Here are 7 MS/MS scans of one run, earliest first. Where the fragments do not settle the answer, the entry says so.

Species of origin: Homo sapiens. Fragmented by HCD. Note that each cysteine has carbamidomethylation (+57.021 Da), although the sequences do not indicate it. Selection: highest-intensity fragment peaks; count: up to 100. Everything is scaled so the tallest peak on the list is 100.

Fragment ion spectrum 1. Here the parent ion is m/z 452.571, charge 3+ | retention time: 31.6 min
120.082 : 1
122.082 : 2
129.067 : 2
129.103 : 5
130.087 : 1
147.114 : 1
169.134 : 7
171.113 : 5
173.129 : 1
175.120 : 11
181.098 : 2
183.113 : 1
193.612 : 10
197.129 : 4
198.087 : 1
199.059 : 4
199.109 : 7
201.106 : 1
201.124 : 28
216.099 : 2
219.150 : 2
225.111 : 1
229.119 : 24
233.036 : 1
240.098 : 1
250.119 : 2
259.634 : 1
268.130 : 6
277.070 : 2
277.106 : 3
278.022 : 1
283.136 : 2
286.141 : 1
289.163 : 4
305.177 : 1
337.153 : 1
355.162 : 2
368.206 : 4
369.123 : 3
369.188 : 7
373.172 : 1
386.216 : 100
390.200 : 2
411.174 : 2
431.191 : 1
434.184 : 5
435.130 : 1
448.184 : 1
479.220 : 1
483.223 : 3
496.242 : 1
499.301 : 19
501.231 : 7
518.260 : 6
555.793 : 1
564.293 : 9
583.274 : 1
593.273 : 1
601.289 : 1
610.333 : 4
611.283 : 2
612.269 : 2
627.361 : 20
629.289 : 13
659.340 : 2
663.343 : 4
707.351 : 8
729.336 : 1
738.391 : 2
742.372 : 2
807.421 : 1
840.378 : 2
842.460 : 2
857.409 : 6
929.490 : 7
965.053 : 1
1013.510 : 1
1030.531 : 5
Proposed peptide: VEPTSSQQIPNR
Assignment confidence: high, 99%
Annotation: 171.11 int(PT-CO); 175.12 y1; 181.10 int(PT-H2O); 193.61 y3 2+; 198.09 int(SQ-H2O); 199.11 int(PT); 201.12 a2; 216.10 int(SQ); 229.12 b2; 268.13 int(PTS-H2O); 286.14 int(PTS); 289.16 y2; 368.21 y3-H2O; 369.19 y3-NH3; 373.17 int(PTSS); 386.22 y3; 431.19 int(SSQQ); 496.24 b5-H2O; 499.30 y4; 501.23 int(PTSSQ); 564.29 y10 2+; 583.27 b6-H2O; 601.29 b6; 610.33 y5-NH3; 627.36 y5; 629.29 int(PTSSQQ); 738.39 y6-NH3; 840.38 b8-NH3; 842.46 y7; 857.41 b8; 929.49 y8; 1013.51 y9-NH3; 1030.53 y9

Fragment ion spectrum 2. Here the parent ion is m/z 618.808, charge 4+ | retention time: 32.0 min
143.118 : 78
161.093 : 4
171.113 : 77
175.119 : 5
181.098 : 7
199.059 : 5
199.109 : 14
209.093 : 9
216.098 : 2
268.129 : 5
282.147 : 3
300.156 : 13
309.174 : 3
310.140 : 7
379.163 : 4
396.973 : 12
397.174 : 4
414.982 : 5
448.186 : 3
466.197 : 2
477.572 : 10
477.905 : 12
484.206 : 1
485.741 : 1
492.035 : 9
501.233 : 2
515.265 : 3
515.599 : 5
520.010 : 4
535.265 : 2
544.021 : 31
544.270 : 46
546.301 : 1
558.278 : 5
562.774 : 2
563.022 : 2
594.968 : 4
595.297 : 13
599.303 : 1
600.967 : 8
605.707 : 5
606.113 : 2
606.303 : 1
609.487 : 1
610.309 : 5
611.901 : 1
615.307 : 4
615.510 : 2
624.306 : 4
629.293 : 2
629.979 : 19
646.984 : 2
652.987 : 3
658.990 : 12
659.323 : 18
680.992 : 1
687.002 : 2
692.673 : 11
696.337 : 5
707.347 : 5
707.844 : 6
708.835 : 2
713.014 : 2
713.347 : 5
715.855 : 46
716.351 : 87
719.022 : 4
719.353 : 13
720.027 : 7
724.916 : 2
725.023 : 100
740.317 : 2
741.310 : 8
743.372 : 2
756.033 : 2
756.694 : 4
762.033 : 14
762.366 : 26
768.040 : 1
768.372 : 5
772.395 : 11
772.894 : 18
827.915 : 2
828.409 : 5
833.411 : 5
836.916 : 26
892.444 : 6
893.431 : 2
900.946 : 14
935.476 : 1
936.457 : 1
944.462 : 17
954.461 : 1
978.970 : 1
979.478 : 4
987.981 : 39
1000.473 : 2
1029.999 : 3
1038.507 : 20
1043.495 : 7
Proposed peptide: AVEPTSSQQ[+0.9840]IPNRETSEANKER
Assignment confidence: low, 50%
Runners-up: AVEPTSSQQIPN[+0.9840]RETSEANKER, low, 45%
Annotation (top candidate): 143.12 a2; 171.11 b2; 175.12 y1; 181.10 int(PT-H2O); 199.11 int(PT); 216.10 int(SQ); 282.15 b3-H2O; 300.16 b3; 309.17 y5 2+; 477.57 y12 3+; 477.91 y12 3+ isotope; 501.23 int(PTSSQ); 515.27 y13 3+; 515.60 y13 3+ isotope; 544.02 y19 4+; 544.27 y19 4+ isotope; 546.30 y4; 558.28 y14 3+; 600.97 y15 3+; 610.31 y10 2+; 629.98 y16 3+; 658.99 y17 3+; 659.32 y17 3+ isotope; 692.67 y18 3+; 707.35 y12-NH3 2+; 707.84 y12-NH3 2+ isotope; 715.86 y12 2+; 725.02 y19 3+; 768.04 y20 3+; 772.40 y13 2+; 772.89 y13 2+ isotope; 827.92 y14-H2O 2+; 828.41 y14-NH3 2+; 833.41 y7; 836.92 y14 2+; 900.95 y15 2+; 944.46 y16 2+; 978.97 y17-H2O 2+; 987.98 y17 2+; 1030.00 y18-NH3 2+; 1038.51 y18 2+

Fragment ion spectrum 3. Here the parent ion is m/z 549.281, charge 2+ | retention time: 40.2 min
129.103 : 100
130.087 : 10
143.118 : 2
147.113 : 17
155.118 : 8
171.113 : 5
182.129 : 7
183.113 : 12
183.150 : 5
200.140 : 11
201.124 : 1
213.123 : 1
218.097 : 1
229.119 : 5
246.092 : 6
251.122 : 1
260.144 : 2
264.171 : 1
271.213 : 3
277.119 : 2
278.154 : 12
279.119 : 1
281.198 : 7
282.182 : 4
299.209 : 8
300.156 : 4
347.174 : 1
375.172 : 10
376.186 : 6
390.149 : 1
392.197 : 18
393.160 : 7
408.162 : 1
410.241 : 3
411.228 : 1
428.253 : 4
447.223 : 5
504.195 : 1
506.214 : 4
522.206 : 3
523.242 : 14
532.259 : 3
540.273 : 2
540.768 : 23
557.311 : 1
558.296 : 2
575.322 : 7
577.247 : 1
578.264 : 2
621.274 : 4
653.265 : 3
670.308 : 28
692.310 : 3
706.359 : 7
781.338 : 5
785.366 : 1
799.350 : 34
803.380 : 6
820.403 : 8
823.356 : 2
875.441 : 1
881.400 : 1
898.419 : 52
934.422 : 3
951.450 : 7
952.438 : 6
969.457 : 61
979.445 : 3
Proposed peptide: KAVEFMNMK
Assignment confidence: high, 99%
Annotation: 129.10 y1-H2O; 130.09 y1-NH3; 143.12 int(AV-CO); 147.11 y1; 171.11 int(AV); 182.13 b2-H2O; 183.11 b2-NH3; 200.14 b2; 201.12 int(VE-CO); 218.10 int(MN-CO); 229.12 int(VE); 246.09 int(MN); 251.12 int(FM-CO); 260.14 y2-H2O; 271.21 a3; 277.12 int(EF); 278.15 y2; 279.12 int(FM); 281.20 b3-H2O; 282.18 b3-NH3; 299.21 b3; 300.16 int(AVE); 375.17 y3-NH3; 376.19 int(VEF); 390.15 int(EFM-H2O); 392.20 y3; 393.16 int(FMN); 408.16 int(EFM); 410.24 b4-H2O; 411.23 b4-NH3; 428.25 b4; 447.22 int(AVEF); 506.21 y4-NH3; 522.21 int(EFMN); 523.24 y4; 540.27 p-H2O 2+; 540.77 p-NH3 2+; 557.31 b5-H2O; 558.30 b5-NH3; 575.32 b5; 670.31 y5; 706.36 b6; 781.34 y6-H2O; 799.35 y6; 803.38 b7-NH3; 820.40 b7; 881.40 y7-NH3; 898.42 y7; 934.42 b8-NH3; 951.45 b8; 952.44 y8-NH3; 969.46 y8

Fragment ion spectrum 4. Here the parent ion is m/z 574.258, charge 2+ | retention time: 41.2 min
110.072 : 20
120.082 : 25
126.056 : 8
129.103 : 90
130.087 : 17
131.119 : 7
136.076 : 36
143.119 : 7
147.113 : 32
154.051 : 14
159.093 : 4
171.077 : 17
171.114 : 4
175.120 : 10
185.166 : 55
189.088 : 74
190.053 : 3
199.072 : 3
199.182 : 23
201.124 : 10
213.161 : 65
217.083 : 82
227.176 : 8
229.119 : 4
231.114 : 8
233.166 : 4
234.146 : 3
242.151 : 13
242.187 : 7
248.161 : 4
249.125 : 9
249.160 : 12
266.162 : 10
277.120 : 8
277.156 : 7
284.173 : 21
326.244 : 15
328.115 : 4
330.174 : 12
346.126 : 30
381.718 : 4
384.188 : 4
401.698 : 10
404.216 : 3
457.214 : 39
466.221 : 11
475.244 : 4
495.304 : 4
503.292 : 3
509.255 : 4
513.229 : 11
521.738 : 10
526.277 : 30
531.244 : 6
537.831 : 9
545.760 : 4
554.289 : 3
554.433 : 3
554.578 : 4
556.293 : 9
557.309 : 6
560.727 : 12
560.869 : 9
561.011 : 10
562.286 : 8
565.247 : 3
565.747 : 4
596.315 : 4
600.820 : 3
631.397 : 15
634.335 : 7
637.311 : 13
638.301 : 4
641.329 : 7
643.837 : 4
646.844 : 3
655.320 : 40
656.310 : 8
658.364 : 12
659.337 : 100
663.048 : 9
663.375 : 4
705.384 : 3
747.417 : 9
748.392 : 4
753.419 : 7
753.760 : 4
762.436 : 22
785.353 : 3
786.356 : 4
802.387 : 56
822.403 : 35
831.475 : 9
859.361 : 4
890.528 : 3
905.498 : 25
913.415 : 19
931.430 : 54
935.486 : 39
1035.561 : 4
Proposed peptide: SEEFENQHK
Assignment confidence: high, 99%
Annotation: 110.07 Imm-H; 120.08 Imm-F; 129.10 y1-H2O; 130.09 y1-NH3; 147.11 y1; 189.09 a2; 199.07 b2-H2O; 217.08 b2; 266.16 y2-H2O; 284.17 y2; 328.12 b3-H2O; 346.13 b3; 401.70 y6 2+; 457.21 y7-H2O 2+; 466.22 y7 2+; 509.26 y4-NH3; 521.74 y8-H2O 2+; 526.28 y4; 565.25 p-H2O 2+; 565.75 p-NH3 2+; 637.31 y5-H2O; 655.32 y5; 802.39 y6; 913.42 y7-H2O; 931.43 y7

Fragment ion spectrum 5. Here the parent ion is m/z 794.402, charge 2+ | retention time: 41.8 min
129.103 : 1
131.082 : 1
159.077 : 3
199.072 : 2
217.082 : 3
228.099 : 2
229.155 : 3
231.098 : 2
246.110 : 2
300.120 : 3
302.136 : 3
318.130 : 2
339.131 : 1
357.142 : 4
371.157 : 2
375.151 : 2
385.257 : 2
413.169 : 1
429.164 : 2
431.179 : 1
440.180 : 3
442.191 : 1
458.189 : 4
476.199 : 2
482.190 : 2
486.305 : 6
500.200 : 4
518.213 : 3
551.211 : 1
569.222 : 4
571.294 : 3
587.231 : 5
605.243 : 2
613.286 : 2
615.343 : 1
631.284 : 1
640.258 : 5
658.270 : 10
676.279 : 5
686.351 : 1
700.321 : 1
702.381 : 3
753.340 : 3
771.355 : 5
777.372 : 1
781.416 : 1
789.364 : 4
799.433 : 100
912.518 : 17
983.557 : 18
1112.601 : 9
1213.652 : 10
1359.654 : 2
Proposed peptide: SASETEALPSETRPL
Assignment confidence: high, 99%
Annotation: 131.08 a2; 159.08 b2; 199.07 int(SE-H2O); 217.08 int(SE); 228.10 b3-H2O; 229.16 y2; 231.10 int(ET); 246.11 b3; 300.12 int(SET-H2O); 302.14 int(TEA); 318.13 int(SET); 357.14 b4-H2O; 375.15 b4; 385.26 y3; 431.18 int(ETEA); 458.19 b5-H2O; 476.20 b5; 486.31 y4; 587.23 b6-H2O; 605.24 b6; 615.34 y5; 658.27 b7-H2O; 676.28 b7; 702.38 y6; 771.36 b8-H2O; 781.42 y7-H2O; 789.36 b8; 799.43 y7; 912.52 y8; 983.56 y9; 1112.60 y10; 1213.65 y11; 1359.65 b13

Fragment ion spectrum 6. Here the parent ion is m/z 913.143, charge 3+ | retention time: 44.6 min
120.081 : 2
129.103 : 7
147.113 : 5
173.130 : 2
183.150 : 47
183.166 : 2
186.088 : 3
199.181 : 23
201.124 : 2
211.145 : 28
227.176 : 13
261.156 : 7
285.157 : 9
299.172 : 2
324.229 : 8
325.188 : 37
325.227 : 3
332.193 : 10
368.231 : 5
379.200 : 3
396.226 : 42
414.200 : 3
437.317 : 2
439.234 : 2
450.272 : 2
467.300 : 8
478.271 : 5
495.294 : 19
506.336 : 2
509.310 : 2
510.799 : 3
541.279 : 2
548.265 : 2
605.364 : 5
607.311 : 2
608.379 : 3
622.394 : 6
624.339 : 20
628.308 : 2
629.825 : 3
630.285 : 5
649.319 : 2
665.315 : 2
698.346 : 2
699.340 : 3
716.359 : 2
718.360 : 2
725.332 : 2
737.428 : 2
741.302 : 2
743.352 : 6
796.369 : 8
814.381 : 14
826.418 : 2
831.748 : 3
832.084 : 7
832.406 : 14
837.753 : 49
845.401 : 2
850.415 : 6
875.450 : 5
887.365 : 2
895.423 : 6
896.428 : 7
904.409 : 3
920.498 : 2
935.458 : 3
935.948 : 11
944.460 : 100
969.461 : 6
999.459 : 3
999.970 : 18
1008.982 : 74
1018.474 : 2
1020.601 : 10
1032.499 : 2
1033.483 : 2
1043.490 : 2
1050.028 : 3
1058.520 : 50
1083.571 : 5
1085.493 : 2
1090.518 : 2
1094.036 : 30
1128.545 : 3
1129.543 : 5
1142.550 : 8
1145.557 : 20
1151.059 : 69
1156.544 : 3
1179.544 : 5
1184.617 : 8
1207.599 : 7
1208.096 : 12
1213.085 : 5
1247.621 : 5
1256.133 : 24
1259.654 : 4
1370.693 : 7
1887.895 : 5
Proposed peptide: LLPINAVEPTSSQQ[+0.9840]IPNRETSEANK
Assignment confidence: low, 55%
Runners-up: LLPINAVEPTSSQ[+0.9840]QIPNRETSEANK, low, 45%
Annotation (top candidate): 129.10 y1-H2O; 147.11 y1; 183.15 int(LP-CO); 186.09 int(NA); 199.18 a2; 211.15 int(LP); 227.18 b2; 261.16 y2; 285.16 int(NAV); 299.17 int(INA); 324.23 b3; 325.19 int(PIN); 332.19 y3; 396.23 int(PINA); 414.20 int(NAVE); 437.32 b4; 495.29 int(PINAV); 548.27 y5; 605.36 b6-NH3; 622.39 b6; 624.34 int(PINAVE); 629.83 y11 2+; 649.32 y6; 837.75 y23 3+; 845.40 y15 2+; 875.45 y24 3+; 935.46 y17-H2O 2+; 935.95 y17-NH3 2+; 944.46 y17 2+; 999.97 y18-H2O 2+; 1008.98 y18 2+; 1058.52 y19 2+; 1094.04 y20 2+; 1142.55 y21-NH3 2+; 1145.56 y10; 1151.06 y21 2+; 1207.60 y22 2+; 1208.10 y22 2+ isotope; 1247.62 y23-NH3 2+; 1256.13 y23 2+; 1887.90 y17

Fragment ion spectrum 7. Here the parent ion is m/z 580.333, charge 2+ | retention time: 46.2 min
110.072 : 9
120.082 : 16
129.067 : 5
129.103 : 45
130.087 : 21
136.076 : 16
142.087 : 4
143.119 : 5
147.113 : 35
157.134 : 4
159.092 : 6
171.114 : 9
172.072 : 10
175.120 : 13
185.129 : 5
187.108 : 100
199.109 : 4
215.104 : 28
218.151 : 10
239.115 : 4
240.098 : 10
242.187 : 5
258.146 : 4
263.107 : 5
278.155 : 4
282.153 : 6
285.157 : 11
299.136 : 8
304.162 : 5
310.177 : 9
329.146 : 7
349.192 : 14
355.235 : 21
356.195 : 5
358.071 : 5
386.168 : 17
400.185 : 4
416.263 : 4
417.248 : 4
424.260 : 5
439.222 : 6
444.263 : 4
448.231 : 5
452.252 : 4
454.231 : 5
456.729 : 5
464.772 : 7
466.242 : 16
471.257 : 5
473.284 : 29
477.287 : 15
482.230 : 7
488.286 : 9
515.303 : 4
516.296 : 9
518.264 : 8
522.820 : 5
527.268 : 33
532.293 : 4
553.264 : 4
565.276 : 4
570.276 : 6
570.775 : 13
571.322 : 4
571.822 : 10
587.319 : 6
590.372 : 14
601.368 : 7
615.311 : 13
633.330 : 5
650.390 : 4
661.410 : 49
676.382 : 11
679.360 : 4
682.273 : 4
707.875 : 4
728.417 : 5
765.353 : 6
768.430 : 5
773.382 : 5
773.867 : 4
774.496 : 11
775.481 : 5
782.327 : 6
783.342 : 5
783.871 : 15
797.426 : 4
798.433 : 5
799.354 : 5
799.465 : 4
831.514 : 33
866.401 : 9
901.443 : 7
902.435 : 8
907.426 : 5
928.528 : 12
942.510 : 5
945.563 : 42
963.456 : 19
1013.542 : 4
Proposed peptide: DVNGLALKMAK
Assignment confidence: high, 99%
Annotation: 129.10 y1-H2O; 130.09 y1-NH3; 143.12 int(GL-CO); 147.11 y1; 157.13 int(LA-CO); 171.11 int(GL); 172.07 int(NG); 185.13 int(LA); 187.11 a2; 215.10 b2; 218.15 y2; 242.19 int(LK); 285.16 int(NGL); 329.15 b3; 349.19 y3; 355.24 int(GLAL); 356.20 int(NGLA); 386.17 b4; 416.26 y8 2+; 444.26 int(ALKM); 464.77 y9-NH3 2+; 473.28 y9 2+; 477.29 y4; 482.23 b5-NH3; 522.82 y10 2+; 553.26 b6-NH3; 571.32 p-H2O 2+; 571.82 p-NH3 2+; 590.37 y5; 661.41 y6; 774.50 y7; 831.51 y8; 928.53 y9-NH3; 942.51 b9; 945.56 y9; 1013.54 b10